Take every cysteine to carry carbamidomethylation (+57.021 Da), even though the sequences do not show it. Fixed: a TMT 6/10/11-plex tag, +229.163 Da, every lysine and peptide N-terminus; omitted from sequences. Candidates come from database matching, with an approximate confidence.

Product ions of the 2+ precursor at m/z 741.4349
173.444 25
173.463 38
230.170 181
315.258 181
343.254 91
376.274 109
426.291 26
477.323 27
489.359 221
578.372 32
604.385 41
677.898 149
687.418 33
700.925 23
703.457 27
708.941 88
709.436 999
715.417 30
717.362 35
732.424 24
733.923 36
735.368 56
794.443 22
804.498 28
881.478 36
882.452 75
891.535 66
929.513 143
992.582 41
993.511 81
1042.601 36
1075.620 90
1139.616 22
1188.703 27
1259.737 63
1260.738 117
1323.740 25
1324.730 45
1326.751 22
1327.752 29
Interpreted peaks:
m/z 376.274: y1 +K
m/z 489.359: y2 +I
m/z 604.385: y3 +D
m/z 703.457: y4 +V
m/z 804.498: y5 +T
m/z 891.535: y6 +S
m/z 992.582: y7 +T
m/z 1139.616: y8 +M[+15.9949]
m/z 343.254: b1 +I
m/z 993.511: b7
m/z 1075.620: y8-CH4SO
m/z 426.291: b2-CH4SO
m/z 715.417: b5-CH4SO
m/z 929.513: b7-CH4SO
m/z 1042.601: b8-CH4SO
m/z 315.258: a1
m/z 709.436: precursor-CH4SO²⁺
m/z 732.424: precursor-H2O²⁺
m/z 230.170: tag ion
Assignment: IM[+15.9949]TSTVDIK (very high)
Modifications: oxidation on M2 | Theoretical neutral mass: 1480.8577 Da | Precursor error: -1.6 ppm | Explained intensity: 71% | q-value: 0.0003

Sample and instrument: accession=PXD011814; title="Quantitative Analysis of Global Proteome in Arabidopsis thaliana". The origin of the sample is Arabidopsis thaliana. Conditions of this sample: material: seedling. The peptides come from proteins digested with trypsin. Acquired on Q Exactive with HCD.